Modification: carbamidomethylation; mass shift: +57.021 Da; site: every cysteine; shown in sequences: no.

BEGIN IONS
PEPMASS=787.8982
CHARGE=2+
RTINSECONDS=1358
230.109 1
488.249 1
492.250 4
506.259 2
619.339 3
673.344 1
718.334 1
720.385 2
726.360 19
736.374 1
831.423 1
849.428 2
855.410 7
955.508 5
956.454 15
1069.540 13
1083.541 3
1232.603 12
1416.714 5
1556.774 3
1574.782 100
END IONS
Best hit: SAALYLTEPHPYGR (0.99)
Calculated monoisotopic mass: 1573.7889 Da
Precursor error: -4.5 ppm
Matched intensity: 95%
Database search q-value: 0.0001
Protein: Uncharacterized protein (PDIGIT_LOCUS4658, A0A9W4U9N4)
Protein positions: 13-26
Precursor neutral mass: 1573.782 Da
Peak identities: 230.109 [b3], 488.249 [b5-18], 492.250 [y4], 506.259 [b5], 619.339 [b6], 673.344 [y11(2+)], 720.385 [b7], 726.360 [y6], 831.423 [b8-18], 849.428 [b8], 855.410 [y7], 956.454 [y8], 1069.540 [y9], 1083.541 [b10], 1232.603 [y10], 1416.714 [y12], 1574.782 [p]

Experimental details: The sample material stems from Periconia digitata. Sample details: strain: Y3 (CNCM I-4278); material: mycelium. Proteins were cut into peptides with trypsin. MS used: timsTOF Pro.